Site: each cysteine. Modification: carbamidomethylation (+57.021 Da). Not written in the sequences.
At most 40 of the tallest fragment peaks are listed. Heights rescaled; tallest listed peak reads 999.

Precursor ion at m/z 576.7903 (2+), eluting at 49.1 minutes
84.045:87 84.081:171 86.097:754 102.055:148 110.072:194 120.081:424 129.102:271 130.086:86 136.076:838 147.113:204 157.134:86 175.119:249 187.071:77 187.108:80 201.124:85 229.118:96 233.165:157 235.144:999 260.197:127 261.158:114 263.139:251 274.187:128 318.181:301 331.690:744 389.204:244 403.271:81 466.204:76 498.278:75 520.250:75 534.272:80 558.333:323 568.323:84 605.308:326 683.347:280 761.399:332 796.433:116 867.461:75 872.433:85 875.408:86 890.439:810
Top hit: YVEGVAMEVR (confidence 99%)
PTMs: none
Monoisotopic mass: 1151.5645 Da
Explained intensity: 47%
Backbone bonds with an ion: 6 of 9
Order not fixed by the main ion series: Y1-V2, G4-V5, M7-E8
Ion assignments:
84.045 87 immonium E-H2O
84.081 171 ?
86.097 754 ?
102.055 148 immonium E
110.072 194 ?
120.081 424 ?
129.102 271 ?
130.086 86 ?
136.076 838 immonium Y
147.113 204 ?
157.134 86 ?
175.119 249 y1
187.071 77 int. EG
187.108 80 ?
201.124 85 int. VE-CO
229.118 96 int. VE
233.165 157 ?
235.144 999 a2
260.197 127 ?
261.158 114 ?
263.139 251 b2
274.187 128 y2
318.181 301 ?
331.690 744 ?
389.204 244 ?
403.271 81 ?
466.204 76 ?
498.278 75 ?
520.250 75 ?
534.272 80 y4
558.333 323 ?
568.323 84 ?
605.308 326 y5
683.347 280 ?
761.399 332 y7
796.433 116 ?
867.461 75 ?
872.433 85 y8-H2O
875.408 86 ?
890.439 810 y8

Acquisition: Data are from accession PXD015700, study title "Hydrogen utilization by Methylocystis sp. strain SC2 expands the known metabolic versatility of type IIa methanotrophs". The material is from Methylocystis hydrogenophila. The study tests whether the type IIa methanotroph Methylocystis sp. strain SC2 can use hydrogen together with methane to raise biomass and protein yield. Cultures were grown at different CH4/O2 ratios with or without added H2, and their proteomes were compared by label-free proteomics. Experimental condition: strain: SC2; material: cells. The digesting enzyme was trypsin. What were the spectra measured on? Q Exactive.